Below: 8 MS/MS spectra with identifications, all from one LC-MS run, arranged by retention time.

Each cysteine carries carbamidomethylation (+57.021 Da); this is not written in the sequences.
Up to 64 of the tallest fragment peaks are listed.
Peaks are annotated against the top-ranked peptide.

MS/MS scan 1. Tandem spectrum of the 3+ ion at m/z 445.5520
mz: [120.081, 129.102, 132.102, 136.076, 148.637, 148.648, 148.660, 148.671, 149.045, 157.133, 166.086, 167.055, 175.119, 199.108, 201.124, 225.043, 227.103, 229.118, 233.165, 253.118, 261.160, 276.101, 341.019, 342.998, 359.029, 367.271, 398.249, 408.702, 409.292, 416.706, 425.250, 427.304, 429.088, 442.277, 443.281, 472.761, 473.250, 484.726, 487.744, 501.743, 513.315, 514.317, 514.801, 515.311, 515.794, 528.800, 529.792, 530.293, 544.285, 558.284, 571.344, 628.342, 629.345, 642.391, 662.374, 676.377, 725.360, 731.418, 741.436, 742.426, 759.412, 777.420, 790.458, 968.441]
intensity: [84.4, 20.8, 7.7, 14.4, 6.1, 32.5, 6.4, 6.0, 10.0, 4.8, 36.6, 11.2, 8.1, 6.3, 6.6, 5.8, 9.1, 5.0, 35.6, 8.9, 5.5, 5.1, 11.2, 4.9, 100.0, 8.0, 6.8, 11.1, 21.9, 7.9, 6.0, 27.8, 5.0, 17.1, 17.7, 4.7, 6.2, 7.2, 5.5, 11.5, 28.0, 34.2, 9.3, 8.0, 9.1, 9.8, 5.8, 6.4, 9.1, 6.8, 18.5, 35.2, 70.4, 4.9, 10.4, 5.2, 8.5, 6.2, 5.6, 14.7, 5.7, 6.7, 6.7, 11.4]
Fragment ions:
166.086 y1 +F
253.118 y2 +S
725.360 b7
968.441 b9 +QD
484.726 b9^2
120.081 imm. F
Best hit: KGHTDSVQDISF as its M+1 isotope (0.90)
Elemental formula: C57H88N16O21

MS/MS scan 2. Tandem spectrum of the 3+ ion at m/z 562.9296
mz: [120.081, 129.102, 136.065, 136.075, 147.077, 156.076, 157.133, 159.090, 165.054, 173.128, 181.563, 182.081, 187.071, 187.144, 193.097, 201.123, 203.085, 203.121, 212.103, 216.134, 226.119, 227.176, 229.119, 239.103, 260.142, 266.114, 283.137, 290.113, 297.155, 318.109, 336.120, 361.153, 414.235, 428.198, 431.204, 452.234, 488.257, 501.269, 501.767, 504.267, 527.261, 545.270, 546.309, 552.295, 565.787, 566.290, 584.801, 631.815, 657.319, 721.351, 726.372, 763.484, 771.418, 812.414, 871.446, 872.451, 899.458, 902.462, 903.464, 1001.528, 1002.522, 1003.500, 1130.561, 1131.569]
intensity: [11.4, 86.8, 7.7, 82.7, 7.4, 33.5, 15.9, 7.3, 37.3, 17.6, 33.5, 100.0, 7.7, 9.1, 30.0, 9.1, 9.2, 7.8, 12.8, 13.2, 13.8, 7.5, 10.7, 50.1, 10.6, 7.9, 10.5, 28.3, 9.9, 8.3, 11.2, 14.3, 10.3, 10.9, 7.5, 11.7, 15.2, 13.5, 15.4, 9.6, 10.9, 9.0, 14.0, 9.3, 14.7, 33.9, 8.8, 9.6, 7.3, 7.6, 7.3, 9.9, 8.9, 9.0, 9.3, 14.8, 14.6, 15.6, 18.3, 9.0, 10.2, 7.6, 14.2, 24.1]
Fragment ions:
182.081 y1 +Y
239.103 y2 +G
260.142 b2 +MK
771.418 b8
902.462 b9 +M
1001.528 b10 +V
501.269 b10^2
1130.561 b11 +E
565.787 b11^2
336.120 y3-H2O
226.119 int. PGA
297.155 int. PGAA
318.109 int. MAD
428.198 int. PGAAM
527.261 int. PGAAMV
136.075 imm. Y
501.767 b10^2 13C
566.290 b11^2 13C
903.464 b9 13C
1131.569 b11 13C
Best hit: MKSKPGAAMVEMADGY as its M+1 isotope (0.90)
Elemental formula: C71H116N18O23S3

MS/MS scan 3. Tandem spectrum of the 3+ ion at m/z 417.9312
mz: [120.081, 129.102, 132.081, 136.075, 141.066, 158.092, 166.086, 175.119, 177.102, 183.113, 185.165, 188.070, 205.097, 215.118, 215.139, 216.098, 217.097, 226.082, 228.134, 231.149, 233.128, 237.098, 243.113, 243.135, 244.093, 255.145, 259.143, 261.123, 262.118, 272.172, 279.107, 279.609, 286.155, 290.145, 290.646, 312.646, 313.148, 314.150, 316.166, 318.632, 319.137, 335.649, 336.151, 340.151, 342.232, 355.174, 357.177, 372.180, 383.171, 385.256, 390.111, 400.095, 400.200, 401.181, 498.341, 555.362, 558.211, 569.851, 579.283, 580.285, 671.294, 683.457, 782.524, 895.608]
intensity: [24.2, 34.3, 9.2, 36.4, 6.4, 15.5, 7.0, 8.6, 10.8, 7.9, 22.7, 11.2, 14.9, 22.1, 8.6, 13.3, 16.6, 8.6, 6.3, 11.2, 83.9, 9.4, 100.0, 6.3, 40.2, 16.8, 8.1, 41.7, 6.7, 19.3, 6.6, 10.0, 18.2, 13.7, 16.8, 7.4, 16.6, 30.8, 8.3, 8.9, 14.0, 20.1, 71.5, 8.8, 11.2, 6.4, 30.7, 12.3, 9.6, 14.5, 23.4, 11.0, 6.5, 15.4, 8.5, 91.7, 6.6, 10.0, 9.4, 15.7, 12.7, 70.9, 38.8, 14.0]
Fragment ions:
175.119 y1 +R
272.172 y2 +P
385.256 y3 +L
498.341 y4 +I
555.362 y5 +G
683.457 y6 +K
342.232 y6^2
782.524 y7 +V
895.608 y8 +L
569.851 y10^2 +NE
228.134 b2 +IN
357.177 b3 +E
158.092 y1-NH3
255.145 y2-NH3
340.151 b3-NH3
Best hit: INELVKGILPR (0.99)
Elemental formula: C57H102N16O15

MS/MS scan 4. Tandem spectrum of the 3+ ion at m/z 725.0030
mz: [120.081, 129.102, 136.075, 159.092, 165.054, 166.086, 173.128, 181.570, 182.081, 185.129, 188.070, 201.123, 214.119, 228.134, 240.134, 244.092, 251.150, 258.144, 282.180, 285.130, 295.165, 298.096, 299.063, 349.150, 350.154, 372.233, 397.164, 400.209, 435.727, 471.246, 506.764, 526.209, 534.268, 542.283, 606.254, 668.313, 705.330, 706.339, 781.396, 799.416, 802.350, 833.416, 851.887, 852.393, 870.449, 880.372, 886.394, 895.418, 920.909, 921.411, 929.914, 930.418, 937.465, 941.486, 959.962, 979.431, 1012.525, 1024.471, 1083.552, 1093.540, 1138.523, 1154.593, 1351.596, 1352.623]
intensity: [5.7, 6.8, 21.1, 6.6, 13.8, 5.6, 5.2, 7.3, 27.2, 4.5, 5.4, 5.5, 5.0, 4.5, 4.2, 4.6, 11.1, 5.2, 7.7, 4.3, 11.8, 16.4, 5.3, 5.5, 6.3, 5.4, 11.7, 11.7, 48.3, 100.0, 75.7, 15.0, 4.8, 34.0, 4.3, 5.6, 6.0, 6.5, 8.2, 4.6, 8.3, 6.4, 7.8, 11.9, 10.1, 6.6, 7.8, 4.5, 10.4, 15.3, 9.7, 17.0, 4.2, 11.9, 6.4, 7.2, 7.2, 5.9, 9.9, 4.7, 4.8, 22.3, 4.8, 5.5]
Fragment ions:
182.081 y1 +Y
295.165 y2 +I
937.465 y16^2
298.096 b2 +CH
397.164 b3 +V
526.209 b4 +E
880.372 b7 +PEQ
979.431 b8 +V
1351.596 b11 +ICV
802.350 b13^2 +HD
851.887 b14^2 +V
886.394 b15-H2O^2
929.914 b16-H2O^2
930.418 b16-NH3^2
136.075 imm. Y
852.393 b14^2 13C
Best hit: CHVEPEQVICVHDVSSIY as its M+2 isotope (0.99)
Elemental formula: C93H143N25O31S2

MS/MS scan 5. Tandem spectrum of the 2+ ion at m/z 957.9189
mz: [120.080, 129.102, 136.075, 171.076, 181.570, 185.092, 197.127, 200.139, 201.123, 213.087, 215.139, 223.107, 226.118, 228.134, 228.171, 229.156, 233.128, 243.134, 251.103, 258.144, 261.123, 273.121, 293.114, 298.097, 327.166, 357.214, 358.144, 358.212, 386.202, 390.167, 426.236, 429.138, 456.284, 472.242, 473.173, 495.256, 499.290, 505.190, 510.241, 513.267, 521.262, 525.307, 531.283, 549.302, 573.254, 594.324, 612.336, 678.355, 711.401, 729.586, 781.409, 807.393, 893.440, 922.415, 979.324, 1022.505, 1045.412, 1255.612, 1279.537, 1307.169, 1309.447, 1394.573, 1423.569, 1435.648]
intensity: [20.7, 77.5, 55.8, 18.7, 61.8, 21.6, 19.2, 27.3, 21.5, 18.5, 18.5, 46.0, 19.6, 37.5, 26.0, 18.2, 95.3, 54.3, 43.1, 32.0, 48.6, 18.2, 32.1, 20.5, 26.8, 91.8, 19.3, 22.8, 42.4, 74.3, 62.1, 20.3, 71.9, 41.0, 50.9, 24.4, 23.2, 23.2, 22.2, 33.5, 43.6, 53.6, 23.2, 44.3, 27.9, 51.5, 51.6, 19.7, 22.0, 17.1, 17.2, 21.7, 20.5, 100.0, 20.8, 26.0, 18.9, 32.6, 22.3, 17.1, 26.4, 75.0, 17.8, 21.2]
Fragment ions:
521.262 y4
251.103 b2 +SY
549.302 b5 +VKA
678.355 b6 +E
807.393 b7 +E
922.415 b8 +D
510.241 b9^2 +P
1279.537 b11 +ME
1394.573 b12 +D
243.134 y2-H2O
531.283 b5-H2O
223.107 a2
358.144 int. PME
390.167 int. PYE
473.173 int. EDPM
505.190 int. EDPY
136.075 imm. Y
Best hit: SYVKAEEDPMEDPYEL (0.99)
Elemental formula: C84H123N17O32S

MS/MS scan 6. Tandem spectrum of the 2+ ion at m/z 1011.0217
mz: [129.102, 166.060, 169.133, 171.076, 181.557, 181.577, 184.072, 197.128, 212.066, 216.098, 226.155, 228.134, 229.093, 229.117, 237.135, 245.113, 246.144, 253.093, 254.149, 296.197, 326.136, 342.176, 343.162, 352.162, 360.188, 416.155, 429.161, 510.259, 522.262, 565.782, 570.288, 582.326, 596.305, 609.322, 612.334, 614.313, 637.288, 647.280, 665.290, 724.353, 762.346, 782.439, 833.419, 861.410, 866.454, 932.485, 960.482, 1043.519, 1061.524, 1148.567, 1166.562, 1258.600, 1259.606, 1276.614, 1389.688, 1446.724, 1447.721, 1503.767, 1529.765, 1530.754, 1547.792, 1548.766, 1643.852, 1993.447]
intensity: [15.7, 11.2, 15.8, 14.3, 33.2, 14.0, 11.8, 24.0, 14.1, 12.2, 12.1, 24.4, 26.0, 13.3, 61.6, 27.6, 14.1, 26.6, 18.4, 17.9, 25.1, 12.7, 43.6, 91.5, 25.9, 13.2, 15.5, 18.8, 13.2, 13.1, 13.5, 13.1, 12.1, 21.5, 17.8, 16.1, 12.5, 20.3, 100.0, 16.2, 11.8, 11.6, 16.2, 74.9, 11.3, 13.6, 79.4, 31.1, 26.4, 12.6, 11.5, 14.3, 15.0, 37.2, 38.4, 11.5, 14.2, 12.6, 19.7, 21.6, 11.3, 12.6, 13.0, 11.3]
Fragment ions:
246.144 y2 +NL
360.188 y3 +N
237.135 b2 +VH
352.162 b3 +D
665.290 b6 +PSE
762.346 b7 +P
861.410 b8 +V
960.482 b9 +V
1061.524 b10 +T
1148.567 b11 +S
1276.614 b12 +Q
1389.688 b13 +L
1446.724 b14 +G
1547.792 b15 +T
228.134 y2-H2O
229.117 y2-NH3
342.176 y3-H2O
343.162 y3-NH3
614.313 y6-NH3
647.280 b6-H2O
1043.519 b10-H2O
522.262 b10-H2O^2
565.782 b11-H2O^2
1258.600 b12-H2O
1259.606 b12-NH3
1529.765 b15-H2O
1530.754 b15-NH3
1643.852 b16-NH3
833.419 a8
932.485 a9
169.133 int. PV-CO
197.128 int. PV
216.098 int. SQ
229.093 int. NN
253.093 int. HD
296.197 int. PVV
429.161 int. DPSE
510.259 int. PSEPV
609.322 int. PSEPVV
612.334 int. PVVTSQ
1447.721 b14 13C
Best hit: VHDPSEPVVTSQLGTINNL as its M+1 isotope (0.99)
Elemental formula: C87H142N24O31

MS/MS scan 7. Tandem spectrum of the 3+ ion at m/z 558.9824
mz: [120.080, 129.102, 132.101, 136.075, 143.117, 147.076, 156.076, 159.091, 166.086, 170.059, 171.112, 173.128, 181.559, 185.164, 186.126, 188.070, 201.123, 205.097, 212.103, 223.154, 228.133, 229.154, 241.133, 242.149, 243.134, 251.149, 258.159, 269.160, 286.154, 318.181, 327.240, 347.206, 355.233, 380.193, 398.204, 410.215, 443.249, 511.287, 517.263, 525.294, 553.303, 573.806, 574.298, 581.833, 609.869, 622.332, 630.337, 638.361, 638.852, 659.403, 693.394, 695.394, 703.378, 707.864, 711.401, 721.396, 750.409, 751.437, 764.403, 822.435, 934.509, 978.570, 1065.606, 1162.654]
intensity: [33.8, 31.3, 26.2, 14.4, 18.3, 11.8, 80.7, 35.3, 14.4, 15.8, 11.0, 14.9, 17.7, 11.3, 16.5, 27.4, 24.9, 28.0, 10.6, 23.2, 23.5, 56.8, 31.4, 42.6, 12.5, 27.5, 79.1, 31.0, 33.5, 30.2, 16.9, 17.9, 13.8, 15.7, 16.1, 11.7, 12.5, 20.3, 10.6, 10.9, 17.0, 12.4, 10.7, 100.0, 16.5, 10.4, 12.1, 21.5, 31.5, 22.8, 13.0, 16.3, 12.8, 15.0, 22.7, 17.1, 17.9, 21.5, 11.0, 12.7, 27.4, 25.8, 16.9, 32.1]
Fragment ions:
132.101 y1 +L
229.154 y2 +P
638.361 y6
751.437 y7 +I
978.570 y10 +GGL
1065.606 y11 +S
1162.654 y12 +P
581.833 y12^2
638.852 y13^2 +N
695.394 y14^2 +I
286.154 b2 +WV
630.337 y13-NH3^2
258.159 a2
553.303 prec-NH3^3
228.133 int. GGL
410.215 int. SKGH
159.091 imm. W
Best hit: WVINPSGGLISKGHPL (0.99)
Elemental formula: C78H123N21O20

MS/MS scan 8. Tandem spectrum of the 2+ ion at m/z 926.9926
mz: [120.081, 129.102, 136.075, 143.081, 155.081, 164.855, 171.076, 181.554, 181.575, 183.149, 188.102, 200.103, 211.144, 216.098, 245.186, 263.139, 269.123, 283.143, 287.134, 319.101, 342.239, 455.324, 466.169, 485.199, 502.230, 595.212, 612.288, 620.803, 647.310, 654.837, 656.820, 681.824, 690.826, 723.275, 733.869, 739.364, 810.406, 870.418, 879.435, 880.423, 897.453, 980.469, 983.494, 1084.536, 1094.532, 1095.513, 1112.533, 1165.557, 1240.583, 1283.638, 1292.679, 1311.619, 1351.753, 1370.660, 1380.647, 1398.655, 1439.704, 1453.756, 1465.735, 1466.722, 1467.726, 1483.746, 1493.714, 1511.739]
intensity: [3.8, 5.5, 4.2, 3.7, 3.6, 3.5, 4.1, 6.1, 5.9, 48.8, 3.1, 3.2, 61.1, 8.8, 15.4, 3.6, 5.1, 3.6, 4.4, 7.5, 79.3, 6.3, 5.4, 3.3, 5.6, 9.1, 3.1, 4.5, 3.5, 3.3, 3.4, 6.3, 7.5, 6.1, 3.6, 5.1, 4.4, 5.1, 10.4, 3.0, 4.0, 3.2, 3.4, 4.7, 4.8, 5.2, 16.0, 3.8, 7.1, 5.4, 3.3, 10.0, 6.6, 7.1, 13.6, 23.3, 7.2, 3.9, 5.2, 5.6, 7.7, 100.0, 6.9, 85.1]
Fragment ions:
245.186 y2 +LL
342.239 y3 +P
455.324 y4 +L
1351.753 y12
216.098 b2 +TN
287.134 b3 +A
502.230 b5 +NT
870.418 b8 +PDR
983.494 b9 +L
1112.533 b10 +Q[Deamidated]
1240.583 b11 +Q
620.803 b11^2
1311.619 b12 +A
1398.655 b13 +S
1511.739 b14 +L
269.123 b3-H2O
485.199 b5-NH3
1094.532 b10-H2O
1095.513 b10-NH3
612.288 b11-NH3^2
647.310 b12-H2O^2
1380.647 b13-H2O
690.826 b13-H2O^2
1493.714 b14-H2O
188.102 a2
1084.536 a10
1283.638 a12
1370.660 a13
1483.746 a14
183.149 int. LP-CO
200.103 int. QA
211.144 int. LP
Best hit: TNANTPDRLQ[Deamidated]QASLPLL (0.98)
Elemental formula: C79H133N23O28

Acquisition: The material is from Homo sapiens. The study determines cryo-EM structures of assembled TDP-43 filaments from prefrontal cortex of individuals with type A FTLD-TDP. Mass spectrometry of the sarkosyl-insoluble, pronase-treated filament fraction was used to identify post-translational modifications of assembled TDP-43. The two runs are STAGE-tip fractions of chymotryptic digests; there is no control group. Cleavage enzyme: chymotrypsin. Measured on Orbitrap Eclipse (HCD).